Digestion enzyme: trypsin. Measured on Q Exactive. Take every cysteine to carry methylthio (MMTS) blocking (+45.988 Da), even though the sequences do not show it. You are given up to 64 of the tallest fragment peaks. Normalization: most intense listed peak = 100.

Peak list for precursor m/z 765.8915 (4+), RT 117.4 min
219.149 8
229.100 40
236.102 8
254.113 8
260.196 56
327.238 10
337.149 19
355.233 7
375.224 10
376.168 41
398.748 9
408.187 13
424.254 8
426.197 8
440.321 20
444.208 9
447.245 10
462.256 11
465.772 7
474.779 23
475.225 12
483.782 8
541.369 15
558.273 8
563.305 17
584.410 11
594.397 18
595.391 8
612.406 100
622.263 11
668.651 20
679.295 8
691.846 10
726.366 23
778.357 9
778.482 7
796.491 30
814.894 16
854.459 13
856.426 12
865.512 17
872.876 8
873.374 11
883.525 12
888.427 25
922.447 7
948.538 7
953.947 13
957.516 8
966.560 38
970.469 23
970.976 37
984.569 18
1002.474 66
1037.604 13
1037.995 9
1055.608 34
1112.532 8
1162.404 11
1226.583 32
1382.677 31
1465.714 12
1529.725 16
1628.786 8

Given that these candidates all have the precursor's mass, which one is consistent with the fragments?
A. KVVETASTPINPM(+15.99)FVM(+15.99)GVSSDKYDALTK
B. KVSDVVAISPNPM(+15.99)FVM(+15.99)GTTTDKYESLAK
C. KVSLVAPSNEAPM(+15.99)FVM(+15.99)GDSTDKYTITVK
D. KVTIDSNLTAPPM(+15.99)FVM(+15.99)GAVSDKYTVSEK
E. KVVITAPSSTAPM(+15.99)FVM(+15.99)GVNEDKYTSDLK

Pick E, KVVITAPSSTAPM(+15.99)FVM(+15.99)GVNEDKYTSDLK. Counting the matched b and y ions gives 2 for A, 0 for B, 0 for C, 5 for D and 16 for E.

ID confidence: 90%
Explained peaks: 260.196 = y2, 327.238 = b3, 355.233 = b7++, 375.224 = y3, 398.748 = b8++, 440.321 = b4, 444.208 = internal PSSTA, 462.256 = y4, 483.782 = b10-H2O++, 541.369 = b5, 563.305 = y5, 584.410 = a6, 594.397 = b6-H2O, 612.406 = b6, 726.366 = y6, 778.482 = b8-H2O, 796.491 = b8, 854.459 = y7, 865.512 = b9-H2O, 883.525 = b9, 966.560 = b10-H2O, 984.569 = b10, 1037.604 = b11-H2O, 1055.608 = b11